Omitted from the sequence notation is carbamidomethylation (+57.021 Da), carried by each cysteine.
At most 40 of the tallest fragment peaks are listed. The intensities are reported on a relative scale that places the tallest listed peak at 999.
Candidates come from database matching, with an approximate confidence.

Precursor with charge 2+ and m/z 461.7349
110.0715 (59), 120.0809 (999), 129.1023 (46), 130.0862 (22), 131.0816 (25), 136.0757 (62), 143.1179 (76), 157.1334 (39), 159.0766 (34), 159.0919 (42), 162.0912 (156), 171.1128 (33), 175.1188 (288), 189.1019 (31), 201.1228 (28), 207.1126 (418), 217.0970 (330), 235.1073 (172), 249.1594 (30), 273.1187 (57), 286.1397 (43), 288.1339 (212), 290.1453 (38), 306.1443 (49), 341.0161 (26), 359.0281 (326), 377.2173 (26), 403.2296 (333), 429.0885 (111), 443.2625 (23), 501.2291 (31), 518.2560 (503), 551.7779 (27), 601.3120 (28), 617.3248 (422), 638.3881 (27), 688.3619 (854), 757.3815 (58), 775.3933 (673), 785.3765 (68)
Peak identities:
y1+ +R 175.1188
y2+ +D 290.1453
y3+ +I 403.2296
y4+ +D 518.2560
y5+ +V 617.3248
y6+ +A 688.3619
y7+ +S 775.3933
b2+ +FS 235.1073
b3+ +A 306.1443
y2-NH3+ 273.1187
y4-NH3+ 501.2291
y7-H2O+ 757.3815
b2-H2O+ 217.0970
b3-H2O+ 288.1339
a2+ 207.1126
int SA-CO 131.0816
int AV-CO 143.1179
int SA 159.0766
int AV 171.1128
int AVD 286.1397
imm(F) 120.0809
Proposed peptides:
1. FSAVDIDR	0.99
Chemical formula: C40H63N11O14 | Calculated monoisotopic mass: 921.4556 Da | Precursor mass error: -0.4 ppm | Protein: DNA polymerase subunit gamma-1 (POLG, P54098) | Position in protein: 1180-1187 | Species: Homo sapiens

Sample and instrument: Sample organism: Homo sapiens. The technique used to fragment the peptides was HCD.